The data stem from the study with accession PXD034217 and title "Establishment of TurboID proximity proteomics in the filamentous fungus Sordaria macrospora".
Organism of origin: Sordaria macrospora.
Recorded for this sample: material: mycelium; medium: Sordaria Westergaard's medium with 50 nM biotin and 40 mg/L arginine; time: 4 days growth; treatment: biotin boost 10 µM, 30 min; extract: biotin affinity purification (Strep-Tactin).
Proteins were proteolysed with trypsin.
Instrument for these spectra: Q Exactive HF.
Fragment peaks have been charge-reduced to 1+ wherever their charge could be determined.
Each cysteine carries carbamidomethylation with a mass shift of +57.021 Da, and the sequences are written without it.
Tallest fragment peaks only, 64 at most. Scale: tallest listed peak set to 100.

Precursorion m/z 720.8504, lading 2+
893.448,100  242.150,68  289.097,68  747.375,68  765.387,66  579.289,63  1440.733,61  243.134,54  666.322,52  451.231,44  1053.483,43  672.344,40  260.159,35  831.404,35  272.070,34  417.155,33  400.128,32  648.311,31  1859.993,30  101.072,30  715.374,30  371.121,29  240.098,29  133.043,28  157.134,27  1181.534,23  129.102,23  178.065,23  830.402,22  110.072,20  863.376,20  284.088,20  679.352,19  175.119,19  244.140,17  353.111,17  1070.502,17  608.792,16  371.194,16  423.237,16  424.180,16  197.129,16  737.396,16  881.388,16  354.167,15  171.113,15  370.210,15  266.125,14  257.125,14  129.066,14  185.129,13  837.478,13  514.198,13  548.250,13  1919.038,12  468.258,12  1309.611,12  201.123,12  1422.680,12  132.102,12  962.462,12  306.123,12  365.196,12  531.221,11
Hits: {"VDVHQSVQCQQL": "99%"}
Modified residues: only the fixed ones; Calculated mass: 1439.6827 Da; Share of listed intensity explained: 50%; Bond coverage: 8 of 11; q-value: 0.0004; Termini: one end was not made by the enzyme; Order taken from the database: V1-H4
Peak annotations:
132.10: y1
260.16: y2
548.25: y4
451.23: b4
579.29: b5
666.32: b6
765.39: b7
893.45: b8
1053.48: b9
1181.53: b10
242.15: y2-H2O
243.13: y2-NH3
370.21: y3-H2O
371.19: y3-NH3
531.22: y4-NH3
648.31: b6-H2O
747.38: b7-H2O
423.24: a4
737.40: a7
365.20: internal VHQ
417.16: internal QCQ
101.07: immonium Q
110.07: immonium H
133.04: immonium C(cam)